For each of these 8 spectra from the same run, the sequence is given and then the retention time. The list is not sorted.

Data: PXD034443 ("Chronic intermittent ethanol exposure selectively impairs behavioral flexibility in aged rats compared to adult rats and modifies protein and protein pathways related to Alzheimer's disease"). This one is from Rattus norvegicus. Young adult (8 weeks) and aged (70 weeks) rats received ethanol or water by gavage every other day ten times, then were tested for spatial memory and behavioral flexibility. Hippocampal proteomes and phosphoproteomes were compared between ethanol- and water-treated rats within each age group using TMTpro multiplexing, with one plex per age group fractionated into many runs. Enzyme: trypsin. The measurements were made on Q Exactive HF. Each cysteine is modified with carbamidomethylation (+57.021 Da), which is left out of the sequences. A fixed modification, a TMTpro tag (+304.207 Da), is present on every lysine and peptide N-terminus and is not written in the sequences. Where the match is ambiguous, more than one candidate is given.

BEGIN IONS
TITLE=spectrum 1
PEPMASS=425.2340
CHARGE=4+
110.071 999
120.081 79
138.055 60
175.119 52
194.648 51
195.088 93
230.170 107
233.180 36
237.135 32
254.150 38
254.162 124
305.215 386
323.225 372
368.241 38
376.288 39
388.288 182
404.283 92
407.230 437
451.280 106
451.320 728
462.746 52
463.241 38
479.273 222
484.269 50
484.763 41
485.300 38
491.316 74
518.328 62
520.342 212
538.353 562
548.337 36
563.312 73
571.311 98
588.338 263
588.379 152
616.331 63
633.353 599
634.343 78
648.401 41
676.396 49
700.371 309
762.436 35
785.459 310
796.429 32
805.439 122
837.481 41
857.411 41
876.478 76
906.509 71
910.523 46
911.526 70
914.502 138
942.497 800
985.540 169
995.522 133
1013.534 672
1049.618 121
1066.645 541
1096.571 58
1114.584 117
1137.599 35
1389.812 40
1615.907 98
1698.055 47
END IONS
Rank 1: HGSNLEAM[Oxidation]SK
Probability correct: 0.99
Other contenders: n/a
Ions assigned: [(110.071, "imm(H)"), (305.215, "cleaved tag"), (407.230, "b5++"), (451.320, "y1+"), (462.746, "b6-H2O++"), (463.241, "b6-NH3++"), (520.342, "y2-H2O+"), (538.353, "y2+"), (700.371, "b4+"), (796.429, "b5-NH3+"), (914.502, "a6+"), (942.497, "b6+"), (985.540, "a7+"), (995.522, "b7-H2O+"), (1013.534, "b7+"), (1096.571, "b8-CH4SO+")]
RT (min): 27.1

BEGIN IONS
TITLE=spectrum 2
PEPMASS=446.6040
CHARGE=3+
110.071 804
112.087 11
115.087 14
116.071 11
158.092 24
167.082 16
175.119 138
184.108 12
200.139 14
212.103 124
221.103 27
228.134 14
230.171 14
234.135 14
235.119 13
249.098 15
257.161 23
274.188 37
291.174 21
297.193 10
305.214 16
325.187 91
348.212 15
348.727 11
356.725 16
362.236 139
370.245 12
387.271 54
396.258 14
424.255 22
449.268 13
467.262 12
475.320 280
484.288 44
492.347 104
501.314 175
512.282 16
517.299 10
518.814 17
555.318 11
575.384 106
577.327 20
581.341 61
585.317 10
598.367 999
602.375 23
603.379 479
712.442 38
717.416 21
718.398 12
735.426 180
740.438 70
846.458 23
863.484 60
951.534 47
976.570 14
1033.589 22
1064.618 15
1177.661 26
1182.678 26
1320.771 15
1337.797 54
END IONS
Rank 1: GLQHPNIVR
Probability correct: 0.99
Other contenders: n/a
Ions assigned: [(110.071, "imm(H)"), (112.087, "imm(R-NH3)"), (158.092, "y1-NH3+"), (175.119, "y1+"), (184.108, "internal PN-CO"), (200.139, "internal NI-CO"), (212.103, "internal PN"), (228.134, "internal NI"), (235.119, "internal HP"), (257.161, "y2-NH3+"), (274.188, "y2+"), (291.174, "y5-NH3++"), (305.214, "cleaved tag"), (325.187, "internal PNI"), (362.236, "b1+"), (370.245, "y3-NH3+"), (387.271, "y3+"), (424.255, "internal PNIV"), (467.262, "b6-H2O++"), (475.320, "b2+"), (484.288, "y4-NH3+"), (501.314, "y4+"), (575.384, "a3+"), (581.341, "y5-NH3+"), (598.367, "y5+"), (603.379, "b3+"), (712.442, "a4+"), (718.398, "y6-NH3+"), (735.426, "y6+"), (740.438, "b4+"), (846.458, "y7-NH3+"), (863.484, "y7+"), (951.534, "b6+"), (976.570, "y8+"), (1064.618, "b7+"), (1337.797, "parent+")]
RT (min): 37.6

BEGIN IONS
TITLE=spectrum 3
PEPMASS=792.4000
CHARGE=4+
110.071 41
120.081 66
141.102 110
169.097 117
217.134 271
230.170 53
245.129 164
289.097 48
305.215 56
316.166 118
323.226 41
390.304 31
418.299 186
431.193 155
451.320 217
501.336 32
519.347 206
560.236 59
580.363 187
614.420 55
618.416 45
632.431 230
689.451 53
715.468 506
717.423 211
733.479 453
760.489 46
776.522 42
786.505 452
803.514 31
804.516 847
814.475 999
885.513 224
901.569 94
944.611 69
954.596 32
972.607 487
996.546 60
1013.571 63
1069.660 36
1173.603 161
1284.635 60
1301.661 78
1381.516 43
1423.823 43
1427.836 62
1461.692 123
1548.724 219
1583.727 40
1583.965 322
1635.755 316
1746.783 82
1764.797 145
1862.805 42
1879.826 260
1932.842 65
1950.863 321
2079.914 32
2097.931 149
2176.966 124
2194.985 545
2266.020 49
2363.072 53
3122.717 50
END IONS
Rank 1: LTLTAPAPFADESSCQCQAPHEK
Probability correct: 0.99
Other contenders: n/a
Ions assigned: [(110.071, "imm(H)"), (120.081, "imm(F)"), (141.102, "internal AP-CO"), (169.097, "internal AP"), (217.134, "internal PF-CO"), (245.129, "internal PF"), (289.097, "internal CQ"), (305.215, "cleaved tag"), (316.166, "internal APF"), (390.304, "a1+"), (418.299, "b1+"), (431.193, "internal PFAD"), (451.320, "y1+"), (501.336, "b2-H2O+"), (519.347, "b2+"), (560.236, "internal PFADE"), (580.363, "y2+"), (614.420, "b3-H2O+"), (632.431, "b3+"), (715.468, "b4-H2O+"), (717.423, "y3+"), (733.479, "b4+"), (776.522, "a5+"), (786.505, "b5-H2O+"), (804.516, "b5+"), (814.475, "y4+"), (885.513, "y5+"), (901.569, "b6+"), (944.611, "a7+"), (954.596, "b7-H2O+"), (972.607, "b7+"), (996.546, "y6-NH3+"), (1013.571, "y6+"), (1069.660, "b8+"), (1173.603, "y7+"), (1284.635, "y8-NH3+"), (1301.661, "y8+"), (1461.692, "y9+"), (1548.724, "y10+"), (1635.755, "y11+"), (1746.783, "y12-H2O+"), (1764.797, "y12+"), (1862.805, "y13-NH3+"), (1879.826, "y13+"), (1932.842, "y14-H2O+"), (1950.863, "y14+"), (2079.914, "y15-H2O+"), (2097.931, "y15+"), (2176.966, "y16-H2O+"), (2194.985, "y16+"), (2266.020, "y17+"), (2363.072, "y18+")]
RT (min): 80.0

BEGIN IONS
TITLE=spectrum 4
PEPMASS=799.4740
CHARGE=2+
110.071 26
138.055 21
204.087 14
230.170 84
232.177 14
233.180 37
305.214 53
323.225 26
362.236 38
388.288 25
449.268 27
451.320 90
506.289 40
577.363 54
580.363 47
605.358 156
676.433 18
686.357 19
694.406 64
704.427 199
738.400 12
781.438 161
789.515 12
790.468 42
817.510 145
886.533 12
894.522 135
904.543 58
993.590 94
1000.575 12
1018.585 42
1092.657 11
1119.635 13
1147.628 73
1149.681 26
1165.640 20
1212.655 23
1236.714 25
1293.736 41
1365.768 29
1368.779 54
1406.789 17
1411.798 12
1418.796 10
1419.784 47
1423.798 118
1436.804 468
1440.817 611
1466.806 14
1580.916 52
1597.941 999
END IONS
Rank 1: GSGVVLSNEK
Probability correct: 0.99
Other contenders: n/a
Ions assigned: [(305.214, "cleaved tag"), (362.236, "b1+"), (449.268, "b2+"), (451.320, "y1+"), (506.289, "b3+"), (577.363, "a4+"), (580.363, "y2+"), (605.358, "b4+"), (676.433, "a5+"), (694.406, "y3+"), (704.427, "b5+"), (781.438, "y4+"), (789.515, "a6+"), (790.468, "parent-H2O++"), (817.510, "b6+"), (886.533, "b7-H2O+"), (894.522, "y5+"), (904.543, "b7+"), (993.590, "y6+"), (1000.575, "b8-H2O+"), (1018.585, "b8+"), (1092.657, "y7+"), (1119.635, "a9+"), (1147.628, "b9+"), (1149.681, "y8+"), (1236.714, "y9+"), (1597.941, "parent+")]
RT (min): 54.8

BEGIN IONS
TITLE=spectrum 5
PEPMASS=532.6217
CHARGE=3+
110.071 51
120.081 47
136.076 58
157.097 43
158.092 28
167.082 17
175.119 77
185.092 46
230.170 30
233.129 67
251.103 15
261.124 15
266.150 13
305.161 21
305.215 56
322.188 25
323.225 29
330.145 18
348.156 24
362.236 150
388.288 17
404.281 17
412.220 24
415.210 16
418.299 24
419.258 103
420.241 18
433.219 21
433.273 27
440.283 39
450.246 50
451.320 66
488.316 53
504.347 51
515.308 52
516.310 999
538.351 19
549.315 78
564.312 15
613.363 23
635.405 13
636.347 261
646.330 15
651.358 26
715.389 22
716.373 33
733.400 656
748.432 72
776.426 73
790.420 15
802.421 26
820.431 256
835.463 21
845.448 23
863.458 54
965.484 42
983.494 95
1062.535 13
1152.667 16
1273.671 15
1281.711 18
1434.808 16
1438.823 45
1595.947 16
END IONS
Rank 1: GPGPYSPSVQFR
Probability correct: 0.99
Other contenders: n/a
Ions assigned: [(120.081, "imm(F)"), (136.076, "imm(Y)"), (157.097, "internal SP-CO"), (158.092, "y1-NH3+"), (167.082, "internal SP-H2O"), (175.119, "y1+"), (185.092, "internal SP"), (233.129, "internal PY-CO"), (251.103, "internal YS"), (261.124, "internal PY"), (305.161, "y2-NH3+"), (305.215, "cleaved tag"), (322.188, "y2+"), (330.145, "internal PYS-H2O"), (348.156, "internal PYS"), (362.236, "b1+"), (412.220, "internal PSVQ"), (433.219, "y3-NH3+"), (450.246, "y3+"), (488.316, "a3+"), (516.310, "b3+"), (549.315, "y4+"), (613.363, "b4+"), (636.347, "y5+"), (715.389, "y6-H2O+"), (716.373, "y6-NH3+"), (733.400, "y6+"), (748.432, "a5+"), (776.426, "b5+"), (802.421, "y7-H2O+"), (820.431, "y7+"), (835.463, "a6+"), (845.448, "b6-H2O+"), (863.458, "b6+"), (965.484, "y8-H2O+"), (983.494, "y8+"), (1062.535, "y9-H2O+")]
RT (min): 64.1

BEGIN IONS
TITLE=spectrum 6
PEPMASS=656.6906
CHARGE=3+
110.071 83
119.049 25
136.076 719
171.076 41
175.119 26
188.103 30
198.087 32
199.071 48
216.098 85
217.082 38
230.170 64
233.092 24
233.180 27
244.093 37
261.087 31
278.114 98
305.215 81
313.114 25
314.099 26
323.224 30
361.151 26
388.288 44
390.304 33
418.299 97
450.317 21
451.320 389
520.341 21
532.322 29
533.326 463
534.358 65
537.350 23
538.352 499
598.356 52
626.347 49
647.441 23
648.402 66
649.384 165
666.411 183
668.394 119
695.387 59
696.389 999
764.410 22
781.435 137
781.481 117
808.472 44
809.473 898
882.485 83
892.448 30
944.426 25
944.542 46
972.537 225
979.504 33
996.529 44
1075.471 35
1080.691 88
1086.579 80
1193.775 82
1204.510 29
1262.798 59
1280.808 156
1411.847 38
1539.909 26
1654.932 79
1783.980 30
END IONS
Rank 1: IDYIYNTDQSK
Probability correct: 0.99
Other contenders: n/a
Ions assigned: [(136.076, "imm(Y)"), (188.103, "internal NT-CO"), (198.087, "internal NT-H2O"), (199.071, "internal TD-H2O"), (216.098, "internal NT"), (217.082, "internal TD"), (244.093, "internal DQ"), (278.114, "internal YN"), (305.215, "cleaved tag"), (390.304, "a1+"), (418.299, "b1+"), (451.320, "y1+"), (520.341, "y2-H2O+"), (533.326, "b2+"), (538.352, "y2+"), (648.402, "y3-H2O+"), (649.384, "y3-NH3+"), (666.411, "y3+"), (668.394, "a3+"), (696.389, "b3+"), (764.410, "y4-NH3+"), (781.435, "y4+"), (781.481, "a4+"), (809.473, "b4+"), (882.485, "y5+"), (944.542, "a5+"), (972.537, "b5+"), (979.504, "y6-NH3+"), (996.529, "y6+"), (1086.579, "b6+")]
RT (min): 77.1

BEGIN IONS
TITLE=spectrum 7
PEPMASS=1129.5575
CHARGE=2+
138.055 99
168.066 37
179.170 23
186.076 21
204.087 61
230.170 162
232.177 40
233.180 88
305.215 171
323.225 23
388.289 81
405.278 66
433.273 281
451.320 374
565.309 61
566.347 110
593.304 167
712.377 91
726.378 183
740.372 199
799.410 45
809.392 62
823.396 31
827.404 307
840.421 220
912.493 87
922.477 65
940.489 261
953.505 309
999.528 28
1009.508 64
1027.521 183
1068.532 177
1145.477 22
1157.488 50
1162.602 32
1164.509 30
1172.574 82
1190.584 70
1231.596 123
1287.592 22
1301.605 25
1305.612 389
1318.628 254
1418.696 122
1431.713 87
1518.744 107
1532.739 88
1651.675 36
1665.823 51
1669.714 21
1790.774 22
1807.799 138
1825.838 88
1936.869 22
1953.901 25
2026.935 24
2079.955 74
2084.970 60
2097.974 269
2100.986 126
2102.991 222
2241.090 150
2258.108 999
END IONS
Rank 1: QCFSLSYDLNCDK
Probability correct: 0.99
Other contenders: n/a
Ions assigned: [(305.215, "cleaved tag"), (405.278, "a1+"), (433.273, "b1+"), (451.320, "y1+"), (565.309, "a2+"), (566.347, "y2+"), (593.304, "b2+"), (712.377, "a3+"), (726.378, "y3+"), (740.372, "b3+"), (799.410, "a4+"), (809.392, "b4-H2O+"), (823.396, "y4-NH3+"), (827.404, "b4+"), (840.421, "y4+"), (912.493, "a5+"), (922.477, "b5-H2O+"), (940.489, "b5+"), (953.505, "y5+"), (999.528, "a6+"), (1009.508, "b6-H2O+"), (1027.521, "b6+"), (1068.532, "y6+"), (1172.574, "b7-H2O+"), (1190.584, "b7+"), (1231.596, "y7+"), (1287.592, "b8-H2O+"), (1301.605, "y8-NH3+"), (1305.612, "b8+"), (1318.628, "y8+"), (1418.696, "b9+"), (1431.713, "y9+"), (1518.744, "y10+"), (1532.739, "b10+"), (1665.823, "y11+"), (1790.774, "b12-NH3+"), (1807.799, "b12+"), (1825.838, "y12+"), (2258.108, "parent+")]
RT (min): 84.1

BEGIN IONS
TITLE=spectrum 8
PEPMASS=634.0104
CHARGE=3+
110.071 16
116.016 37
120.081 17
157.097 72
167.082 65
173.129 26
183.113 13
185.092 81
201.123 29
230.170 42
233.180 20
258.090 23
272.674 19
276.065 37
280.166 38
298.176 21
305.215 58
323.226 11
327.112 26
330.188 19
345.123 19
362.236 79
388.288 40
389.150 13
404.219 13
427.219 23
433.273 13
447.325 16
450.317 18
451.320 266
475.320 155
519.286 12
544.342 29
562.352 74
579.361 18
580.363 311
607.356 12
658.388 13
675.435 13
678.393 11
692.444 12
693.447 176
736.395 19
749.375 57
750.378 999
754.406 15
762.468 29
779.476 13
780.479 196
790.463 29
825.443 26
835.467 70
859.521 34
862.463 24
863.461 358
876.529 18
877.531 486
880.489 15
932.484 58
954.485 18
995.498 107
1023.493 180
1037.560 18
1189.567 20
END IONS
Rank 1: GLCDLCPSLEK
Probability correct: 0.99
Other contenders: n/a
Ions assigned: [(157.097, "internal PS-CO"), (167.082, "internal PS-H2O"), (173.129, "internal SL-CO"), (183.113, "internal SL-H2O"), (185.092, "internal PS"), (201.123, "internal SL"), (258.090, "internal CP"), (276.065, "internal CD"), (280.166, "internal PSL-H2O"), (298.176, "internal PSL"), (305.215, "cleaved tag"), (327.112, "internal CPS-H2O"), (345.123, "internal CPS"), (362.236, "b1+"), (389.150, "internal LCD"), (427.219, "internal PSLE"), (447.325, "a2+"), (451.320, "y1+"), (475.320, "b2+"), (519.286, "y6++"), (562.352, "y2-H2O+"), (580.363, "y2+"), (607.356, "a3+"), (675.435, "y3-H2O+"), (693.447, "y3+"), (750.378, "b4+"), (762.468, "y4-H2O+"), (780.479, "y4+"), (835.467, "a5+"), (859.521, "y5-H2O+"), (863.461, "b5+"), (877.531, "y5+"), (995.498, "a6+"), (1023.493, "b6+"), (1037.560, "y6+"), (1189.567, "b8-H2O+")]
RT (min): 83.0